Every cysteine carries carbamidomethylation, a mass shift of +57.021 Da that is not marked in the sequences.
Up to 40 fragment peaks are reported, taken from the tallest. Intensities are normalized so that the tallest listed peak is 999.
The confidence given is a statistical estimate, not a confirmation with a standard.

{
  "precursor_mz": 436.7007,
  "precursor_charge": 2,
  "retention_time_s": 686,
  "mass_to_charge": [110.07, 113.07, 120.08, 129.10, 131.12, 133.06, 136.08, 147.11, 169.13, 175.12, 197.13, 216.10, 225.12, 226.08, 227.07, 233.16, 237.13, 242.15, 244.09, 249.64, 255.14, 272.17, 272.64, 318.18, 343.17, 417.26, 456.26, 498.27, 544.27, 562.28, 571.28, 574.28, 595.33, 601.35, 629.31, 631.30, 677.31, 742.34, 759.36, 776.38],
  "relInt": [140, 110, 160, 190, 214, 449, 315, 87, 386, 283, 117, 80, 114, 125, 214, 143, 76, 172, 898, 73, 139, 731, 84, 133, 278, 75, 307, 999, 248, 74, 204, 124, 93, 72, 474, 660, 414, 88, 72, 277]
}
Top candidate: DQMPEPR - high
Modifications: none; Formula: C35H57N11O13S; Calculated mass: 871.3858 Da; Precursor error: +1.2 ppm; Backbone bonds with an ion: 4 of 6; Source protein: NADH-quinone oxidoreductase subunit B (nuoB, Q5ZRT9); Organism: Legionella pneumophila; Observed mass: 871.387 Da; Peptide ends: one end was not made by the enzyme; Order not fixed by the main ion series: D1-Q2, P4-E5
Annotation:
y1: 175.12
a2: 216.10
b2-H2O: 226.08
b2-NH3: 227.07
b2: 244.09
y4++: 249.64
y2-NH3: 255.14
y2: 272.17
y4: 498.27
y5: 629.31

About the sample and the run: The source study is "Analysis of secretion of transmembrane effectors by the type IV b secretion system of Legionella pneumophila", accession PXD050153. The analysed material came from Legionella pneumophila. Sucrose gradient membrane fractionation into 12 fractions, optional 8 M urea extraction, SDS-PAGE, in-gel trypsin/chymotrypsin digestion; Easy-nLC 1200 reversed phase 57 or 87 min gradient, Q Exactive HF data-dependent HCD. Cleavage enzyme: trypsin. Tandem mass spectra were obtained by HCD.